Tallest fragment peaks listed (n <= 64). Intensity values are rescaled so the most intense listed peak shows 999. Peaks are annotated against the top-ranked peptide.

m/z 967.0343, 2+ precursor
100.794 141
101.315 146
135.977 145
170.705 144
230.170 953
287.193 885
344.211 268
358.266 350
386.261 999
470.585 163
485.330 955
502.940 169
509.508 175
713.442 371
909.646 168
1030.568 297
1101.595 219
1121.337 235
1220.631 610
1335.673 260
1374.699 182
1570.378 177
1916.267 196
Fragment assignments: b_2 386.261, b_3 485.330, cleaved tag 230.170, b_1 287.193, y_11 1220.631, b_5 713.442, a_2 358.266, b_8 1030.568, y_12 1335.673, b_9 1101.595, b_11 1374.699
Candidate: (tmt)-GVVLDSTEALC(cam)LAISR
ID confidence: 0.99
Elemental formula: C80[13C]4H146N21[15N]O27S
Calculated mass: 1932.0553 Da
Mass error: -0.6 ppm
Explained intensity: 74%
Bonds covered: 8 of 15
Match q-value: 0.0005
Source protein: Tyrosine-protein kinase ABL1 (ABL1, P00519)
Position in protein: 1030-1045
Species: Homo sapiens
Observed mass: 1932.054 Da
Order taken from the database: S6-E8, L10-C11, L12-R16

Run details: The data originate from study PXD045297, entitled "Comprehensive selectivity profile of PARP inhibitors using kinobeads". The sample was sourced from Homo sapiens. Sample details: material: lysate mix of HEK293, K-562, HepG2 cells and placenta; method: kinobeads pull-down, TMT labelled. Proteins were proteolysed with trypsin.